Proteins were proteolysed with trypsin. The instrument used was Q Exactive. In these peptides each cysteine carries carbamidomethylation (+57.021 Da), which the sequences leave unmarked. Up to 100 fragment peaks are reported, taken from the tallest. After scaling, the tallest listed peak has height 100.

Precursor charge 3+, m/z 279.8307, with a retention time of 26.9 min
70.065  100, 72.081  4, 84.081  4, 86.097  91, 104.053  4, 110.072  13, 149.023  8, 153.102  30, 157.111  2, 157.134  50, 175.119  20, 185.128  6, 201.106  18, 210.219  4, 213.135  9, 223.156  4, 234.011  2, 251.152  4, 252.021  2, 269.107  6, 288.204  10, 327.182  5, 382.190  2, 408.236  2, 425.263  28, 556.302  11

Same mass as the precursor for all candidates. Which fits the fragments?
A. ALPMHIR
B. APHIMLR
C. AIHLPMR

Select A (ALPMHIR).

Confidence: secure, 99%
Marked peaks: 70.07 (immonium P) | 86.10 (immonium L/I) | 157.13 (a2) | 425.26 (y3) | 175.12 (y1) | 110.07 (immonium H) | 556.30 (y4) | 288.20 (y2) | 213.14 (y3++) | 185.13 (b2) | 269.11 (int. MH) | 327.18 (y5++) | 251.15 (int. HI) | 104.05 (immonium M) | 223.16 (int. HI-CO) | 408.24 (y3-NH3) | 382.19 (int. MHI)